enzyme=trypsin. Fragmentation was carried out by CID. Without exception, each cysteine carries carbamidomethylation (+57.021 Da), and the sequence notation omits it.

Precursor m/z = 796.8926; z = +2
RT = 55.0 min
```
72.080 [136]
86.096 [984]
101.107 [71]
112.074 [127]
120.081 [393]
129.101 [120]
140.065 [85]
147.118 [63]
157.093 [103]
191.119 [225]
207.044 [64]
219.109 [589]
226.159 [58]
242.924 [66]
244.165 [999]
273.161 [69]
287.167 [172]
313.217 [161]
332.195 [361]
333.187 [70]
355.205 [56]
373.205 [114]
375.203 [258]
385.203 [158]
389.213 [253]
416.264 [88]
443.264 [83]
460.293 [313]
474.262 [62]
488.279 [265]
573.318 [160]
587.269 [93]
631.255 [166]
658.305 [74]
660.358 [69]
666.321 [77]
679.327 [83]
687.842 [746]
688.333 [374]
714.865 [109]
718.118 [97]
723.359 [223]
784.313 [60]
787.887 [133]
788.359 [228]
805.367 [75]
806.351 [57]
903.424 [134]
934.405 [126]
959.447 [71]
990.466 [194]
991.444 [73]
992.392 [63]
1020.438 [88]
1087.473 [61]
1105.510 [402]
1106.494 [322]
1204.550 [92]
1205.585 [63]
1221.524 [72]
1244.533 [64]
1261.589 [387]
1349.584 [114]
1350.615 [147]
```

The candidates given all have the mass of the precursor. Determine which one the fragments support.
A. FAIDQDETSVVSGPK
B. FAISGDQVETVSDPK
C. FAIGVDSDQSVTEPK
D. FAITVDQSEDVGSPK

Option C. The number of matched b and y ions is 8 for A, 6 for B, 17 for C and 8 for D.

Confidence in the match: confident
Explained peaks: y(2) +PK at 244.17; y(3) +E at 373.21; y(4) +T at 474.26; y(5) +V at 573.32; y(6) +S at 660.36; y(8) +DQ at 903.42; y(9) +S at 990.47; y(10) +D at 1105.51; y(11) +V at 1204.55; y(12) +G at 1261.59; y(13)^2 +I at 687.84; y(14)^2 +A at 723.36; b(2) +FA at 219.11; b(3) +I at 332.20; b(4) +G at 389.21; b(5) +V at 488.28; b(8) +DSD at 805.37; b(10) +QS at 1020.44; y(1)-18 at 129.10; y(10)-18 at 1087.47; y(12)-17 at 1244.53; y(13)-17^2 at 679.33; a(2) at 191.12; precursor-18^2 at 787.89; int(IGVD) at 385.20; Imm-V at 72.08; Imm-L/I at 86.10; Imm-K at 101.11; Imm-F at 120.08